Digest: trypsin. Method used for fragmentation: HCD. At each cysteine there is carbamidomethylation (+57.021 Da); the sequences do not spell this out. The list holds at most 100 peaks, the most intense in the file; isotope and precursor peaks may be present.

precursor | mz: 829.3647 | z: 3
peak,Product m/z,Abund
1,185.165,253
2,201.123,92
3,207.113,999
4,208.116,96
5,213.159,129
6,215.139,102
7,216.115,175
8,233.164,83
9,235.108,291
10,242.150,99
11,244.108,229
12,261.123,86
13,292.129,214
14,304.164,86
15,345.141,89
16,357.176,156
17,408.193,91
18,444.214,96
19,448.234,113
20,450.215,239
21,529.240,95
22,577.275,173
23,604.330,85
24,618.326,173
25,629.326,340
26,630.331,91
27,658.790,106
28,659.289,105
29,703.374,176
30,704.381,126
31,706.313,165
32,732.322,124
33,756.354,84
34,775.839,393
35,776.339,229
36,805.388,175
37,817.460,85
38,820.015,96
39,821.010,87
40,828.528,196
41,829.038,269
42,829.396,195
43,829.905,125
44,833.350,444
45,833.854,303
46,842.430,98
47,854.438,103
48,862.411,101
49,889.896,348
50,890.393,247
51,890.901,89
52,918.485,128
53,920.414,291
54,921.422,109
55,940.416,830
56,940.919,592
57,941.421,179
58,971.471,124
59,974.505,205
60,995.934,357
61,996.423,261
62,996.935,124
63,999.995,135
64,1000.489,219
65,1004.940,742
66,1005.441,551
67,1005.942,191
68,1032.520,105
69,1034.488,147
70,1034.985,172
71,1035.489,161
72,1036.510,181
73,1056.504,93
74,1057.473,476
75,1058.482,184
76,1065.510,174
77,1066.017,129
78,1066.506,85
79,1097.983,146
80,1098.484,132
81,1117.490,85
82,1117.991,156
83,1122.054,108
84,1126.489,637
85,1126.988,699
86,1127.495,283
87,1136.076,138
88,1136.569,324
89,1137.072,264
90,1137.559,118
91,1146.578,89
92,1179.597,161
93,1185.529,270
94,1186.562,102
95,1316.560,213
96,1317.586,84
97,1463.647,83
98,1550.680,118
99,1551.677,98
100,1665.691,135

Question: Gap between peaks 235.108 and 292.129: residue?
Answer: Spacing 57.021 -> glycine (G), residue mass 57.021.

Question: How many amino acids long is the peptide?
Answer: The peptide is 20 residues long.

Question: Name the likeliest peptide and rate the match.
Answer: SFGWETLDSFMQHDVQ(+0.98)ELCR
Assignment confidence: 99%

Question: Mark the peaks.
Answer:
448.234: y3 +LCR
577.275: y4 +E
706.313: y5 +Q(+0.98)
805.388: y6 +V
920.414: y7 +D
1057.473: y8 +H
529.240: y8++
1185.529: y9 +Q
1316.560: y10 +M
658.790: y10++
1463.647: y11 +F
732.322: y11++
1550.680: y12 +S
775.839: y12++
1665.691: y13 +D
833.350: y13++
889.896: y14++ +L
940.416: y15++ +T
1004.940: y16++ +E
1097.983: y17++ +W
1126.489: y18++ +G
235.108: b2 +SF
292.129: b3 +G
995.934: y16-H2O++
996.423: y16-NH3++
1117.490: y18-H2O++
1117.991: y18-NH3++
207.113: a2
215.139: int. TL
216.115: int. GW-CO
244.108: int. GW
208.116: a2 M+1
659.289: y10++ M+1
776.339: y12++ M+1
833.854: y13++ M+1
890.393: y14++ M+1
890.901: y14++ M+2
921.422: y7 M+1
940.919: y15++ M+1
941.421: y15++ M+2
1005.441: y16++ M+1
1005.942: y16++ M+2
1058.482: y8 M+1
1098.484: y17++ M+1
1126.988: y18++ M+1
1127.495: y18++ M+2
1551.677: y12 M+1

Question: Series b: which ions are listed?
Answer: b2 and b3.